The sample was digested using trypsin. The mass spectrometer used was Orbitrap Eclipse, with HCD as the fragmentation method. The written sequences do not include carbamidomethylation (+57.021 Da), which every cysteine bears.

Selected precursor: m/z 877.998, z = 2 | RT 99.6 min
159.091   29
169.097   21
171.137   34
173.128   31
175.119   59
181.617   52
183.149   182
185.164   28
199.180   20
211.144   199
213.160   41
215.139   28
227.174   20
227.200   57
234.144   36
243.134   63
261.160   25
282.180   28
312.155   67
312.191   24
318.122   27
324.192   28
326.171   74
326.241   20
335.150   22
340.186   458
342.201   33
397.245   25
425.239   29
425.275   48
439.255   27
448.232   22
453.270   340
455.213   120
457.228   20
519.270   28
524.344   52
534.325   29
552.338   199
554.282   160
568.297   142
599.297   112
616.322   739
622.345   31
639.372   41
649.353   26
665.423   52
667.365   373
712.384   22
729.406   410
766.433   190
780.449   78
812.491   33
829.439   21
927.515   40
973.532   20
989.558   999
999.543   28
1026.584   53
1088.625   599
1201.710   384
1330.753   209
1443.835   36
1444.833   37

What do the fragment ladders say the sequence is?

The precursor's neutral mass is 1753.981 Da, given m/z 877.998 and charge 2+.

The y ladder begins at 19.018 (water plus a proton) and is read from the C-terminus:
y1 175.119: +156.101 = R
y2 335.150: +160.031 = C(+57.02)
y3 448.232: +113.082 = L/I
y4 519.270: +71.038 = A
y5 616.322: +97.052 = P
y6 729.406: +113.084 = L/I
y8 989.558: +260.152 = perhaps F + L/I (order unknown)
y9 1088.625: +99.067 = V
y10 1201.710: +113.085 = L/I
y11 1330.753: +129.043 = E
y12 1443.835: +113.082 = L/I
From: last y ion; to: whole peptide (MH+); difference: 311.15 = residues not identified by this step

We read the b series from the N-terminus, starting from a proton (1.007):
b(n) 312.155: +311.148 = residues not identified by this step
b(n) 425.239: +113.084 = L/I
b(n) 554.282: +129.043 = E
b(n) 667.365: +113.083 = L/I
b(n) 766.433: +99.068 = V
b(n) 1026.584: +260.151 = perhaps F + L/I (order unknown)

That gives <311.148>LELV<260.151>LPALCR; these steps do not settle the rest. Any L could be I.

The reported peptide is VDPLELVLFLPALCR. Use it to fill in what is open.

311.148 Da is VDP, whose residues add up to 311.148.
260.151 Da is LF, whose residues add up to 260.152.
Peptide mass: 1753.980 Da (calculated).

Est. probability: 0.99
Explained peaks: 989.558 y(8), 616.322 y(5), 1088.625 y(9), 340.186 internal-PLE, 729.406 y(6), 1201.710 y(10), 667.365 b(6), 453.270 internal-PLEL, 1330.753 y(11), 552.338 internal-PLELV, 211.144 internal-PL, 766.433 b(7), 183.149 internal-PL-CO, 554.282 b(5), 455.213 internal-DPLE, 599.297 y(5)-NH3, 326.171 internal-DPL, 312.155 b(3), 243.134 internal-LE, 175.119 y(1), 1026.584 b(9), 665.423 internal-PLELVL, 639.372 a(6), 213.160 internal-LV, 1444.833 y(12) isotope, 1443.835 y(12), 342.201 internal-ELV, 425.239 b(4), 324.192 internal-ELV-H2O, 282.180 internal-LPA, 215.139 internal-LE-CO, 185.164 internal-LV-CO, 519.270 y(4), 318.122 y(2)-NH3, 649.353 b(6)-H2O, 261.160 internal-LF, 397.245 a(4), 335.150 y(2), 712.384 y(6)-NH3, 448.232 y(3), 169.097 internal-PA, 326.241 internal-LVL